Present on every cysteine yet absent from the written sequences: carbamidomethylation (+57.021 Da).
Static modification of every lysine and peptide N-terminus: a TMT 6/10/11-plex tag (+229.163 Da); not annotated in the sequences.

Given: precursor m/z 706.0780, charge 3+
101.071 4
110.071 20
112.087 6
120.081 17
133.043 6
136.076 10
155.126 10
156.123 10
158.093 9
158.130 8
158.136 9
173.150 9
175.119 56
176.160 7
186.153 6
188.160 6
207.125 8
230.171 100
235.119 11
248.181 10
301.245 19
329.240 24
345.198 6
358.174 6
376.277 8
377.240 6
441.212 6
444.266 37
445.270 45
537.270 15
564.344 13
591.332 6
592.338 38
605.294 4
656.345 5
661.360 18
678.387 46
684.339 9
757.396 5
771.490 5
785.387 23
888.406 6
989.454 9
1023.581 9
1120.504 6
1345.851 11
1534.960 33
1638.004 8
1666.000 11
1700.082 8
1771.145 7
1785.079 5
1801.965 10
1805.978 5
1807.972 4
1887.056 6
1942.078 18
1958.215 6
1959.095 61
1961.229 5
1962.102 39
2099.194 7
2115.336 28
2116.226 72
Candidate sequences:
* EKKLYANMFER (90%)
PTMs: only the fixed ones; Calculated monoisotopic mass: 2115.2119 Da; Precursor error: +0.1 ppm; Backbone bonds with an ion: 3 of 10; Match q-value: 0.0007; Organism: Homo sapiens; Residues the ladder does not order: E1-N7, F9-E10
Ion assignments:
101.071 4 ?
110.071 20 ?
112.087 6 Imm-R-17
120.081 17 Imm-F
133.043 6 ?
136.076 10 Imm-Y
155.126 10 ?
156.123 10 ?
158.093 9 y1-17
158.130 8 ?
158.136 9 ?
173.150 9 ?
175.119 56 y1
176.160 7 ?
186.153 6 ?
188.160 6 ?
207.125 8 ?
230.171 100 tag ion
235.119 11 ?
248.181 10 ?
301.245 19 ?
329.240 24 ?
345.198 6 ?
358.174 6 ?
376.277 8 ?
377.240 6 ?
441.212 6 ?
444.266 37 ?
445.270 45 ?
537.270 15 ?
564.344 13 ?
591.332 6 ?
592.338 38 ?
605.294 4 ?
656.345 5 ?
661.360 18 ?
678.387 46 ?
684.339 9 ?
757.396 5 ?
771.490 5 ?
785.387 23 ?
888.406 6 ?
989.454 9 ?
1023.581 9 ?
1120.504 6 ?
1345.851 11 ?
1534.960 33 b7
1638.004 8 a8
1666.000 11 b8
1700.082 8 ?
1771.145 7 ?
1785.079 5 ?
1801.965 10 ?
1805.978 5 ?
1807.972 4 ?
1887.056 6 ?
1942.078 18 b10
1958.215 6 ?
1959.095 61 ?
1961.229 5 ?
1962.102 39 ?
2099.194 7 ?
2115.336 28 ?
2116.226 72 precursor

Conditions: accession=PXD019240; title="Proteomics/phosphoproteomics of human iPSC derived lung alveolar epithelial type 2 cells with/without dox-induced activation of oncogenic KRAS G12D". Sample organism: Homo sapiens. The protease here was trypsin. The measurements were made on Q Exactive HF-X. Charge deconvolution was applied to those fragments whose charge was readable.